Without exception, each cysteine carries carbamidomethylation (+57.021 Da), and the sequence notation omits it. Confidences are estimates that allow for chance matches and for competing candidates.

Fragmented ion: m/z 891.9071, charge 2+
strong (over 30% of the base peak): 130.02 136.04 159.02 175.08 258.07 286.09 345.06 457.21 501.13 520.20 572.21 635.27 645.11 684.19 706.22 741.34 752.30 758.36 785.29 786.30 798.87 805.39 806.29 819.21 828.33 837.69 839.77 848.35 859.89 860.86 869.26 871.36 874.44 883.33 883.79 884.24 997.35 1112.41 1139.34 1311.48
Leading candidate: WVSQAVDGAYADPEM(+15.99)K
Conf.: almost certain, 99%
Elemental formula: C78H115N19O27S
Share of listed intensity explained: 39%
Cleavages seen: 10 of 15
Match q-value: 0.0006
Order taken from the database: S3-Q4, G8-A9, P13-K16
Fragment annotation:
ion	m/z
y4	520.20
y5	635.27
y6	706.22
y7	869.26
y9	997.35
y10	1112.41
y15 2+	798.87
b2	286.09
b4	501.13
b5	572.21
a2	258.07
a3	345.06
a7	758.36
Y immonium	136.04

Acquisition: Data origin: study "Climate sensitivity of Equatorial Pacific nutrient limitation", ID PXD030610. Experimental condition: organism: marine plankton community; material: filtered near-surface seawater particles. Protein cleavage by trypsin. Instrument for these spectra: Orbitrap Fusion. Fragment tolerance: 0.5 m/z.